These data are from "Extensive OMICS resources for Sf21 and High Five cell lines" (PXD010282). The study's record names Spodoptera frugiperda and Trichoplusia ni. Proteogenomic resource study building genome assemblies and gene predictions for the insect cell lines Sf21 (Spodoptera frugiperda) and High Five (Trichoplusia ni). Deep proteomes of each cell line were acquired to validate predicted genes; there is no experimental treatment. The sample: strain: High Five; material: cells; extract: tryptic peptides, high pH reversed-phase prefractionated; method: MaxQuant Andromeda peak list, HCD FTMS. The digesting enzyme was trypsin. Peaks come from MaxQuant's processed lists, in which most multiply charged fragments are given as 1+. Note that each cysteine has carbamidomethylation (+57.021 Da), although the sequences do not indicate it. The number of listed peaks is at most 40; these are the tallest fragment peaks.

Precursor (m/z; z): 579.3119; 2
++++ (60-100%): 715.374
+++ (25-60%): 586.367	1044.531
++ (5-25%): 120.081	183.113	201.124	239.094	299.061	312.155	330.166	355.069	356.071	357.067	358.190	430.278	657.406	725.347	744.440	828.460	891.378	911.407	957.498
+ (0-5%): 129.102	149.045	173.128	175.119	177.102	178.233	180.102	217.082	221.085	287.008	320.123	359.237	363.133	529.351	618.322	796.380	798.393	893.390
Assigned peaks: y1 +R (175.119); y5 (618.322); y6 +P (715.374); y6²⁺ (358.190); y7 +L (828.460); y8 +E (957.498); y9 +S (1044.531); b2 +IS (201.124); b3 +E (330.166); b2-H2O (183.113); b3-H2O (312.155); a2 (173.128); internal SE (217.082)
Best hit: ISELPSNLER
Estimated confidence: confident
Mods: none | Precursor mass error: +0.4 ppm | Intensity explained: 57% | Backbone bonds with an ion: 6 of 9 | Observed mass: 1156.609 Da | Residues whose order the peaks leave open: S6-E9